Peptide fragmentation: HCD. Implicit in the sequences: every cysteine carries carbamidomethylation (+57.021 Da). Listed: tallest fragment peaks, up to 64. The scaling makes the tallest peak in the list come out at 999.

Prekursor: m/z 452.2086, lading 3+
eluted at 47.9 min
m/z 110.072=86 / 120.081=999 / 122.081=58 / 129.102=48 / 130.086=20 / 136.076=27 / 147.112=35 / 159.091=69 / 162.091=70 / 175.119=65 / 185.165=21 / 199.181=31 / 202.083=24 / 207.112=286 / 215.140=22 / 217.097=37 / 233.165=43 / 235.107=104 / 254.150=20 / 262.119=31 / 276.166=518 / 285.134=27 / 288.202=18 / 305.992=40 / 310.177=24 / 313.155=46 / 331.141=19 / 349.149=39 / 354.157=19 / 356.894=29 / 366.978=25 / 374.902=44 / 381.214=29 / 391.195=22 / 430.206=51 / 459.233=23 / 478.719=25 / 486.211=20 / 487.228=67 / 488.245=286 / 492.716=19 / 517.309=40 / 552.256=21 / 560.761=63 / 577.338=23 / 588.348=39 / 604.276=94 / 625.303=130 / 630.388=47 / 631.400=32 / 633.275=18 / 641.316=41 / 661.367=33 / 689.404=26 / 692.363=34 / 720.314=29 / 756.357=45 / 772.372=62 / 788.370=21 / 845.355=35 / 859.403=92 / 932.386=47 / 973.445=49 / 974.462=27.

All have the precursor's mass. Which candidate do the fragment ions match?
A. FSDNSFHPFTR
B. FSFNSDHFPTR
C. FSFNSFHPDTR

Candidate C.

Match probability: 99%
Peak labels:
* 110.072 = immonium H
* 120.081 = immonium F
* 175.119 = y1
* 202.083 = internal NS
* 207.112 = a2
* 217.097 = b2-H2O
* 235.107 = b2
* 262.119 = internal FN
* 276.166 = y2
* 285.134 = internal FH
* 313.155 = y5^2+
* 331.141 = internal SFN-H2O
* 349.149 = internal SFN
* 391.195 = y3
* 430.206 = y7^2+
* 478.719 = y8-NH3^2+
* 486.211 = internal NSFH
* 487.228 = y8^2+
* 488.245 = y4
* 560.761 = y9^2+
* 604.276 = y10^2+
* 625.303 = y5
* 772.372 = y6
* 859.403 = y7
* 973.445 = y8